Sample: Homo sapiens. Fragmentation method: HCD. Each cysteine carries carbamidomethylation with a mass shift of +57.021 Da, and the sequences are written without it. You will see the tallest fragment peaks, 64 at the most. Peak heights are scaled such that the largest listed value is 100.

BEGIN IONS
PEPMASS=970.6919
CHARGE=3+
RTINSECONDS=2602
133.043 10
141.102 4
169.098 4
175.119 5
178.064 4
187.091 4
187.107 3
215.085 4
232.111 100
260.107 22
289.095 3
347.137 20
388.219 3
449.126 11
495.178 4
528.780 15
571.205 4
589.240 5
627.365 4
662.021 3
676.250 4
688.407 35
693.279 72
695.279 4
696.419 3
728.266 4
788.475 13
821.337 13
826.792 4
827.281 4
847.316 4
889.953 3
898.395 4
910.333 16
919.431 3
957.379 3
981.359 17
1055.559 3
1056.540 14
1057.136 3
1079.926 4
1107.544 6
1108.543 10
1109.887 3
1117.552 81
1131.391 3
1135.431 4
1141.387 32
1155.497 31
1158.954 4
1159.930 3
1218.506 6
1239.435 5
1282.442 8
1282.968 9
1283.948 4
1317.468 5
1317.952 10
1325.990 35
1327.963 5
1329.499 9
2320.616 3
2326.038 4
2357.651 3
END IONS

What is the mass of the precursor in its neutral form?
In daltons, 2909.054, from (m/z − 1.00728) × 3.

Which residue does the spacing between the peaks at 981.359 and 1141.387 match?
Measured gap 160.028 versus residue mass 160.031: a match to cysteine (C) with carbamidomethylation.

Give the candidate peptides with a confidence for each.
CVSSCCRPQCCQSVCCQPTCCR (0.99)

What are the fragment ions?
133.043: a1+; 169.098: int(VS-H2O); 175.119: y1+; 187.107: int(VS); 232.111: a2+; 260.107: b2+; 289.095: int(QC); 347.137: b3+; 449.126: int(QCC); 495.178: y3+; 571.205: y8++; 676.250: y5-NH3+; 693.279: y5+; 728.266: b11++; 821.337: y6+; 826.792: b13-H2O++; 827.281: b13-NH3++; 910.333: b7+; 981.359: y7+; 1135.431: b9+; 1141.387: y8+; 1158.954: y17++; 1282.442: y19++; 1317.468: y20-NH3++; 1325.990: y20++